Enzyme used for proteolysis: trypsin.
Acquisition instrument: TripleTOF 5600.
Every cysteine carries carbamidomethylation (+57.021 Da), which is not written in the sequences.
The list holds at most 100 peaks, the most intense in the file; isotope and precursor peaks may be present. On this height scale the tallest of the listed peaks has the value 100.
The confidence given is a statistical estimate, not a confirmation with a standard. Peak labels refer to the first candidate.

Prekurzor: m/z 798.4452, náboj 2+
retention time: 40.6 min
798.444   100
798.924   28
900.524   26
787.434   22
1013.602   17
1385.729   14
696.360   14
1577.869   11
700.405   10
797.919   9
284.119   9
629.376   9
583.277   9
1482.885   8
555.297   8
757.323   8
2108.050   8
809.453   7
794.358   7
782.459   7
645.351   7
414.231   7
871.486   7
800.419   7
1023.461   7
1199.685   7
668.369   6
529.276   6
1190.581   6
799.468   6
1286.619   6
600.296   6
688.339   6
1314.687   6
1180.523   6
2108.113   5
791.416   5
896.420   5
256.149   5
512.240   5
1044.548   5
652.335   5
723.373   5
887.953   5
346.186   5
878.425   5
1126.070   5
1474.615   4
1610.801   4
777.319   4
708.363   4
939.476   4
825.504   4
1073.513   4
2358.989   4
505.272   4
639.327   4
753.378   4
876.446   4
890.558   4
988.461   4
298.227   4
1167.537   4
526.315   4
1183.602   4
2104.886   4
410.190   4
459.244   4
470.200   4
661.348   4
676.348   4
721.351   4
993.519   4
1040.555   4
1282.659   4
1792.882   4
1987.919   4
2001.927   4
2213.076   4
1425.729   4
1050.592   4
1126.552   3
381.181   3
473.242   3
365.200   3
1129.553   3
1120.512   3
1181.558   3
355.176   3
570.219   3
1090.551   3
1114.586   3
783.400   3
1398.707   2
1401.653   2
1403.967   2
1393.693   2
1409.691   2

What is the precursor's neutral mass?
1594.876 Da = 2 × (m/z − 1.00728).

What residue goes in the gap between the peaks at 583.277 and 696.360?
The match is leucine or isoleucine (L/I): gap 113.083, residue mass 113.084.

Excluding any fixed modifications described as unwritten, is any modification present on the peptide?
No, nothing to report.

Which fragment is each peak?
y3 +NGR (346.186) | y6 +GLI (629.376) | y7 +A (700.405) | y8 +S (787.434) | y9 +L (900.524) | y10 +L (1013.602) | y11 +W (1199.685) | y12 +D (1314.687) | y13 +A (1385.729) | b5 (583.277) | b6 +L (696.360) | b7 +L (809.453) | b7-H2O (791.416) | a5 (555.297) | a6 (668.369) | precursor(2+) (798.444) | internal PAD (284.119) | internal PADW (470.200)

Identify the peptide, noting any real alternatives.
LPADWLLSAGLINGR
Reliability: high